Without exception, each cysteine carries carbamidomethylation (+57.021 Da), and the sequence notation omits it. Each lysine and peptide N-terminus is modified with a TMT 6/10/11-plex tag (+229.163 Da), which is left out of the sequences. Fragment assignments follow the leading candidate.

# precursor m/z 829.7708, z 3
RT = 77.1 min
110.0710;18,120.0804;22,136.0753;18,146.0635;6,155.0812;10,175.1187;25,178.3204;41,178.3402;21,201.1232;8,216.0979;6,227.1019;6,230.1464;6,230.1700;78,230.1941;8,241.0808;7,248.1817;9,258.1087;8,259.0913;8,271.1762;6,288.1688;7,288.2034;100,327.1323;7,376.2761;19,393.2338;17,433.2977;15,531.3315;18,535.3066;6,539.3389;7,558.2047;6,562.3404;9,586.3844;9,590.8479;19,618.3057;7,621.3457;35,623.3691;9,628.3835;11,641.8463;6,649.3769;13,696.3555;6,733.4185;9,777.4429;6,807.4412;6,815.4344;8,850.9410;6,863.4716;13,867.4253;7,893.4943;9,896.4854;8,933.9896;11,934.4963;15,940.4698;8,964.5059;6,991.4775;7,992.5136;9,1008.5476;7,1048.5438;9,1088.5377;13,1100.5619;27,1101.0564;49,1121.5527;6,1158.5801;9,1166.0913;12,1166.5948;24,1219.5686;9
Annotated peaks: imm F (120.0804); imm Y (136.0753); y1 (175.1187); intact tag (230.1700); y2-NH3 (271.1762); y2 (288.2034); b1 (393.2338); y8^2 (590.8479); b3 (621.3457); b5 (863.4716); b12^2 (933.9896); b12^2 M+1 (934.4963); b6 (992.5136); b15^2 (1100.5619); b15^2 M+1 (1101.0564); b7 (1121.5527)
Proposed sequence: YLDLEEEADTTKAFDLR (confident, 99%)
Modifications: only the fixed ones
Chemical formula: C105[13C]8H177N23[15N]2O37
Mass error: -1.6 ppm
Matched intensity: 48%
From protein: BAG family molecular chaperone regulator 5 (BAG5, Q9UL15)
Location: 255-271
Species: Homo sapiens
Measured neutral mass: 2486.291 Da

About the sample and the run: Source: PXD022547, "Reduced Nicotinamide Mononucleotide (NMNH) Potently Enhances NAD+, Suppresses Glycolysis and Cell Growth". The sample was obtained from Homo sapiens. Sample details: material: cultured cells. Proteins were cut into peptides with trypsin. Precursors were fragmented using HCD; instrument: Orbitrap Fusion Lumos.